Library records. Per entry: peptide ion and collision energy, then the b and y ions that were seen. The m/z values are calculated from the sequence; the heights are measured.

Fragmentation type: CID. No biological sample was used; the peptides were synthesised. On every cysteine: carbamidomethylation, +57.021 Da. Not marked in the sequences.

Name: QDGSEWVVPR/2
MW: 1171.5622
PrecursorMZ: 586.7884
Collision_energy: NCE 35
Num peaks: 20
175.119 4 y1
244.093 6 b2
272.172 86 y2
301.114 2 b3
371.240 100 y3
388.146 4 b4
393.219 1 y6 2+
465.246 1 y8 2+
470.309 38 y4
517.189 8 b5
522.759 1 y9 2+
656.388 50 y5
703.268 4 b6
785.430 68 y6
802.337 18 b7
872.462 5 y7
901.405 25 b8
929.484 19 y8
998.458 2 b9
1044.511 2 y9

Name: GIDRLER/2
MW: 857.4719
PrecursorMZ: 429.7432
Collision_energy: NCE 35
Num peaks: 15
171.113 4 b2
175.119 59 y1
286.140 2 b3
287.177 84 y4 2+
304.162 5 y2
342.687 1 b6 2+
344.690 6 y5 2+
401.233 5 y6 2+
417.246 12 y3
442.241 7 b4
555.325 8 b5
573.347 1 y4
684.367 100 b6
688.374 1 y5
801.458 1 y6

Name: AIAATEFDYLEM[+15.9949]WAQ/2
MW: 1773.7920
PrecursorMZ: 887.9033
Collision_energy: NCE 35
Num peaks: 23
256.166 2 b3
327.203 5 b4
404.193 16 y3
428.250 4 b5
551.228 27 y4
557.293 19 b6
680.271 41 y5
704.361 19 b7
793.355 70 y6
819.388 32 b8
956.418 34 y7
982.452 60 b9
1071.445 35 y8
1095.536 60 b10
1218.514 37 y9
1224.578 41 b11
1347.556 10 y10
1371.614 50 b12
1448.604 20 y11
1519.641 8 y12
1557.693 42 b13
1590.678 1 y13
1628.730 100 b14

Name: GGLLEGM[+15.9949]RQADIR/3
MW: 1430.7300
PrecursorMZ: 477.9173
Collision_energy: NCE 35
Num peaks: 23
175.119 2 y1
202.119 1 y3 2+
228.134 19 b3
288.203 46 y2
301.666 1 y5 2+
341.218 16 b4
379.717 4 y6 2+
403.230 7 y3
415.713 3 b8 2+
453.235 6 y7 2+
470.261 12 b5
481.745 3 y8 2+
515.261 10 b10 2+
527.282 1 b6
546.267 91 y9 2+
572.774 20 b11 2+
602.809 100 y10 2+
659.351 11 y11 2+
674.318 2 b7
687.862 2 y12 2+
758.427 1 y6
830.419 1 b8
1204.610 1 y10

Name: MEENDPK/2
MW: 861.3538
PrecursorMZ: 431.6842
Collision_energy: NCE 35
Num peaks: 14
147.113 2 y1
237.121 1 y4 2+
244.166 83 y2
261.090 17 b2
301.643 1 y5 2+
359.193 4 y3
366.164 1 y6 2+
390.133 6 b3
473.235 5 y4
504.176 1 b4
602.278 44 y5
619.203 100 b5
716.256 1 b6
731.321 20 y6

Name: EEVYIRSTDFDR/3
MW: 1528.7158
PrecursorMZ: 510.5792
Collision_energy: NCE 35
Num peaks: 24
175.119 3 y1
219.111 1 y3 2+
259.092 3 b2
276.624 2 y4 2+
290.146 2 y2
327.148 3 y5 2+
358.161 1 b3
370.664 1 y6 2+
395.708 1 b6 2+
437.214 14 y3
439.224 1 b7 2+
448.715 100 y7 2+
489.748 2 b8 2+
505.257 66 y8 2+
521.224 1 b4
547.262 1 b9 2+
552.241 32 y4
586.788 87 y9 2+
636.323 21 y10 2+
653.289 2 y5
678.309 1 b11 2+
700.844 1 y11 2+
740.321 6 y6
790.409 1 b6

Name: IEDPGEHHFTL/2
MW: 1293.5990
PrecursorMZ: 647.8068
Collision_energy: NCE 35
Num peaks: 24
233.150 4 y2
243.134 14 b2
358.161 44 b3
380.218 3 y3
389.672 2 b7 2+
458.201 2 b8 2+
469.230 100 y8 2+
512.235 2 b5
517.277 24 y4
526.743 55 y9 2+
531.736 26 b9 2+
582.259 56 b10 2+
591.265 23 y10 2+
641.278 4 b6
654.336 5 y5
778.337 5 b7
783.378 2 y6
840.400 2 y7
915.396 7 b8
937.453 90 y8
1052.480 19 y9
1062.464 7 b9
1163.512 2 b10
1181.522 2 y10

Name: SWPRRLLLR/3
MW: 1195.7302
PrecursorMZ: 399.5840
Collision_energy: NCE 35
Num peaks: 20
144.605 1 y2 2+
175.119 51 y1
201.147 8 y3 2+
264.140 1 b4 2+
274.119 80 b2
288.203 9 y2
335.740 32 y5 2+
342.190 59 b5 2+
371.171 34 b3
401.287 1 y3
413.790 2 y6 2+
455.275 45 b7 2+
462.317 100 y7 2+
511.817 38 b8 2+
514.371 46 y4
527.273 10 b4
555.356 5 y8 2+
670.472 5 y5
683.374 1 b5
909.542 1 b7

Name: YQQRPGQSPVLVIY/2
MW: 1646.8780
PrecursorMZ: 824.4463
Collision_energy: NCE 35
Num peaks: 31
292.129 1 b2
295.165 3 y2
394.234 1 y3
420.188 1 b3
473.230 1 b8 2+
507.318 1 y4
571.291 1 b10 2+
576.289 7 b4
606.386 1 y5
627.833 12 b11 2+
673.342 1 b5
677.367 95 b12 2+
678.885 4 y12 2+
703.439 2 y6
730.363 1 b6
733.909 100 b13 2+
742.915 1 y13 2+
790.471 3 y7
858.422 5 b7
918.529 1 y8
945.454 4 b8
975.551 1 y9
1042.506 1 b9
1072.604 6 y10
1141.575 5 b10
1228.705 1 y11
1254.659 9 b11
1353.727 9 b12
1356.763 1 y12
1466.811 1 b13
1484.822 1 y13

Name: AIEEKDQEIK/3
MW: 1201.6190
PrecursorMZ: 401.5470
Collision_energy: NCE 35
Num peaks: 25
147.113 2 y1
185.128 100 b2
195.123 1 y3 2+
259.153 1 y4 2+
260.197 23 y2
286.158 1 b5 2+
314.171 5 b3
316.666 1 y5 2+
343.671 1 b6 2+
380.714 5 y6 2+
389.239 2 y3
407.701 1 b7 2+
443.214 1 b4
445.235 58 y7 2+
472.222 8 b8 2+
517.298 5 y4
528.764 1 b9 2+
566.298 21 y9 2+
571.309 1 b5
632.325 3 y5
686.336 1 b6
760.420 5 y6
814.394 1 b7
889.463 1 y7
943.437 1 b8

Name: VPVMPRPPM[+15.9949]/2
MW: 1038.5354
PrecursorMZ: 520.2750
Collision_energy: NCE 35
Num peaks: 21
166.053 7 y1
197.128 17 b2
263.106 1 y2
296.197 11 b3
307.160 5 y5 2+
360.159 3 y3
372.680 3 y6 2+
389.226 1 b7 2+
422.214 1 y7 2+
427.237 25 b4
437.752 2 b8 2+
470.741 68 y8 2+
516.260 1 y4
524.290 1 b5
613.313 100 y5
680.391 3 b6
744.353 35 y6
777.444 4 b7
843.422 24 y7
874.497 3 b8
940.474 2 y8